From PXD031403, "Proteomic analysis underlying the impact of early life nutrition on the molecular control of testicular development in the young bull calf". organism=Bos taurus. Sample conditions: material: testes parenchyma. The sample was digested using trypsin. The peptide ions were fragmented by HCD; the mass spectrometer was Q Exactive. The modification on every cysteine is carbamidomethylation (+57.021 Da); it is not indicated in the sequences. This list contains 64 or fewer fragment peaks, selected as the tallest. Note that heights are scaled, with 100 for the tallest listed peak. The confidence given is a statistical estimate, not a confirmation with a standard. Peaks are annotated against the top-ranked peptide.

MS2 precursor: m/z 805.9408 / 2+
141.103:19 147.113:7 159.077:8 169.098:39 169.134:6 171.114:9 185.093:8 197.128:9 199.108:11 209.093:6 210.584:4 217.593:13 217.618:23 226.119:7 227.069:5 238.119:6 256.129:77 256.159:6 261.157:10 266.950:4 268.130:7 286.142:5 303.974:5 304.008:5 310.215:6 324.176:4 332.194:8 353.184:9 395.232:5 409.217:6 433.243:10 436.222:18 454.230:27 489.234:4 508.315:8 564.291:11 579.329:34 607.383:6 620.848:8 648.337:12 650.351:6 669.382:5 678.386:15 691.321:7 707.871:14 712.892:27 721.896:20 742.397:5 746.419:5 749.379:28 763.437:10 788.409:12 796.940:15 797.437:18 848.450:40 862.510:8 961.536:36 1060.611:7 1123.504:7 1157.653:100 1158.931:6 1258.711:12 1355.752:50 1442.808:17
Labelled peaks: 147.113 -> y1; 261.157 -> y2; 332.194 -> y3; 433.243 -> y4; 648.337 -> y6; 749.379 -> y7; 848.450 -> y8; 961.536 -> y9; 1060.611 -> y10; 1157.653 -> y11; 579.329 -> y11++; 1258.711 -> y12; 1355.752 -> y13; 678.386 -> y13++; 1442.808 -> y14; 721.896 -> y14++; 169.098 -> b2; 256.129 -> b3; 353.184 -> b4; 454.230 -> b5; 650.351 -> b7; 763.437 -> b8; 862.510 -> b9; 620.848 -> y12-H2O++; 669.382 -> y13-H2O++; 712.892 -> y14-H2O++; 238.119 -> b3-H2O; 436.222 -> b5-H2O; 141.103 -> a2; 796.940 -> precursor-H2O++; 797.437 -> precursor-NH3++; 159.077 -> int AS; 169.134 -> int PV-CO; 171.114 -> int PT-CO; 185.093 -> int SP; 197.128 -> int PV; 199.108 -> int PT; 268.130 -> int SPT-H2O; 286.142 -> int SPT; 310.215 -> int PVI; 395.232 -> int PTPV; 508.315 -> int PTPVI; 607.383 -> int PTPVIV
Shortlist:
1. PASPTPVIVTSQTANK - confident, 99%
Modifications: none | Theoretical neutral mass: 1609.8675 Da | Matched intensity: 83% | Protein: Coatomer subunit beta' (COPB2, P35605) | Species: Bos taurus | Observed mass: 1609.867 Da | Order not fixed by the main ion series: P1-A2, S11-Q12